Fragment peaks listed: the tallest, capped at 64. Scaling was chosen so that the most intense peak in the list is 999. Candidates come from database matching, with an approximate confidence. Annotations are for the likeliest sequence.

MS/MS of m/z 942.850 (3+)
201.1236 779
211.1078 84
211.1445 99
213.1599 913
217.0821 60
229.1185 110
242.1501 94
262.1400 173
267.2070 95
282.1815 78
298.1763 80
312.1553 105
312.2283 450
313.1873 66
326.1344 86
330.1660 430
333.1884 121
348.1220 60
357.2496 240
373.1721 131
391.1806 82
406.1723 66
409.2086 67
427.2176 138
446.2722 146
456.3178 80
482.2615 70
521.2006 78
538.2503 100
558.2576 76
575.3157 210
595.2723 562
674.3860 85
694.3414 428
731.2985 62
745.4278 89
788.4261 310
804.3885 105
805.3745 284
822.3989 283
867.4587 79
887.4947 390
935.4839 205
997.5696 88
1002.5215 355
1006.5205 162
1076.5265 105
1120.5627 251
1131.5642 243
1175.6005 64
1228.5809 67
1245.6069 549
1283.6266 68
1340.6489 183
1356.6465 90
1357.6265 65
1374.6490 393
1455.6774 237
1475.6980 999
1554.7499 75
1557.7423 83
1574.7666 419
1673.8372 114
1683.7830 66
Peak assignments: y3 = 357.2496 | y4 = 456.3178 | b12-NH3 2+ = 694.3414 | b6 = 745.4278 | y8-NH3 = 867.4587 | y9 = 997.5696 | b9 = 1076.5265 | b10 = 1175.6005
Peptide candidates:
- KFEQIVTDDVTQLQALIQQGDVPLK (prob. 90%)
Matched intensity: 9% | Bond coverage: 6 of 24 | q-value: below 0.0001 | Neutral mass: 2825.528 Da | Stretches of unproven order: K1-V6, T7-D9, T11-L16, I17-D21, P23-K25
Another precursor seems to contribute: TVEVDGYNAIQVGFEDK (2+), giving b2 = 201.1236 | y2 = 262.1400 | b3 = 330.1660 | y3 = 391.1806 | y4 = 538.2503 | y5 = 595.2723 | y7 = 822.3989 | y8 = 935.4839 | y9 = 1006.5205 | y10 = 1120.5627 | y11 = 1283.6266 | y12 = 1340.6489 | y13 = 1455.6774 | y14 = 1554.7499 | y15 = 1683.7830

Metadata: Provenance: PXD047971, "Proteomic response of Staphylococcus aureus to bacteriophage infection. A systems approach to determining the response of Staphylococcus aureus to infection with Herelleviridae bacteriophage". Sample organism: Staphylococcus aureus. Enzymatic digestion was performed using trypsin. For these measurements the instrument was Q Exactive HF.